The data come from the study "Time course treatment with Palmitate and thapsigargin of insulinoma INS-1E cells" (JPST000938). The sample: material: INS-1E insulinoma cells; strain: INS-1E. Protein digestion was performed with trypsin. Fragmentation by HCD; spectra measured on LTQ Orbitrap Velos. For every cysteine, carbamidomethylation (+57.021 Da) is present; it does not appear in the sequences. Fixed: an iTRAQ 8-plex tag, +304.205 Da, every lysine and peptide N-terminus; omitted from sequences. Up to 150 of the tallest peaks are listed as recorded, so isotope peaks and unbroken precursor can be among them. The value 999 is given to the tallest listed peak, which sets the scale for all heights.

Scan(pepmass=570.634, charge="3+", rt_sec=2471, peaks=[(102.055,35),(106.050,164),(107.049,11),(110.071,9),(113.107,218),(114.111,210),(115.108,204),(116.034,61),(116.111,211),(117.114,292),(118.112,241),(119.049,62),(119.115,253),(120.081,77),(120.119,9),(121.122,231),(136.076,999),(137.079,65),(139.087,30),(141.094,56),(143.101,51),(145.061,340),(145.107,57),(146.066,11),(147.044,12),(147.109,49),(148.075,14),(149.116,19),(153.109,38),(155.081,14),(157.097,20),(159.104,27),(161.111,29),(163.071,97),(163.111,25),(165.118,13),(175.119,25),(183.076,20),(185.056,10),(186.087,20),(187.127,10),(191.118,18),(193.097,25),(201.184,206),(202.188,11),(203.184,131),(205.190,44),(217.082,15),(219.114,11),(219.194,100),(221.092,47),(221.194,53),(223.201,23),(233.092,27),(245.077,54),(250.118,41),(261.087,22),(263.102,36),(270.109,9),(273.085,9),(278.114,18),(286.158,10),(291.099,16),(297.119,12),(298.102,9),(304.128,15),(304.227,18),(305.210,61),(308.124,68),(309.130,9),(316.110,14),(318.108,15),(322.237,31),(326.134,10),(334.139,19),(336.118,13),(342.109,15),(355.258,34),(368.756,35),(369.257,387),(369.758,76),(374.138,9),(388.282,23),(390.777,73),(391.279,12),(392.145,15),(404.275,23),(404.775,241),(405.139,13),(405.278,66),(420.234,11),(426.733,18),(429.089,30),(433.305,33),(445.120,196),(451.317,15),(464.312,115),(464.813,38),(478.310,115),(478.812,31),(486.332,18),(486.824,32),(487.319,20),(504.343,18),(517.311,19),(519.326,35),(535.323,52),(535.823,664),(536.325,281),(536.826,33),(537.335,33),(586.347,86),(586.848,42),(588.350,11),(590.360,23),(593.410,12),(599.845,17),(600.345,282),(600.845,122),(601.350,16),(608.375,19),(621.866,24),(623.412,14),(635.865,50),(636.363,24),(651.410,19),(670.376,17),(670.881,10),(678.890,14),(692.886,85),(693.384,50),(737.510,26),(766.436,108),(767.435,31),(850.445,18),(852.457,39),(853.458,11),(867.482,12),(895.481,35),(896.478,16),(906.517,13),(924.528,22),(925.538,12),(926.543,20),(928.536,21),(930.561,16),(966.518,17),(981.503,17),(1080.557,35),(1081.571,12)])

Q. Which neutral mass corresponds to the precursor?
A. Computed: 1708.880 Da. Method: (m/z − 1.00728) × 3.

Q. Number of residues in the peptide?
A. Number of residues: 10.

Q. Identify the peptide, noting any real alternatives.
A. KAFDEANYGS (almost certain)

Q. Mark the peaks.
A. {"106.050": "y1", "163.071": "y2", "326.134": "y3", "737.510": "b1", "369.257": "b1(2+)", "404.775": "b2(2+)", "478.310": "b3(2+)", "535.823": "b4(2+)", "600.345": "b5(2+)", "635.865": "b6(2+)", "692.886": "b7(2+)", "145.061": "y2-H2O", "308.124": "y3-H2O", "186.087": "int AN", "191.118": "int AF-CO", "193.097": "int YG-CO", "217.082": "int DE-CO", "219.114": "int AF", "221.092": "int YG", "245.077": "int DE", "250.118": "int NY-CO", "263.102": "int FD", "278.114": "int NY", "298.102": "int DEA-H2O", "316.110": "int DEA", "334.139": "int AFD", "374.138": "int FDE-H2O", "392.145": "int FDE", "102.055": "E immonium", "136.076": "Y immonium", "305.210": "intact tag", "113.107": "reporter", "114.111": "reporter", "115.108": "reporter", "116.111": "reporter", "117.114": "reporter", "118.112": "reporter", "119.115": "reporter", "120.119": "reporter", "121.122": "reporter", "137.079": "Y immonium M+1", "146.066": "y2-H2O M+1", "309.130": "y3-H2O M+1", "369.758": "b1(2+) M+1", "405.278": "b2(2+) M+1", "478.812": "b3(2+) M+1", "536.325": "b4(2+) M+1", "536.826": "b4(2+) M+2", "537.335": "b4(2+) M+3", "600.845": "b5(2+) M+1", "601.350": "b5(2+) M+2", "636.363": "b6(2+) M+1", "693.384": "b7(2+) M+1"}

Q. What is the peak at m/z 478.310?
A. m/z 478.310 is assigned as b3(2+), that is, the first 3 residues (KAF), charge 2+.

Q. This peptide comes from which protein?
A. Transcription initiation factor TFIID subunit 13 (Taf13, A0A9K3Y8H1, Rattus norvegicus), residues 115 to 124 (not unique: other genes encoding it, 1).

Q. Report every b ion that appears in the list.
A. b1, b2, b3, b4, b5, b6 and b7.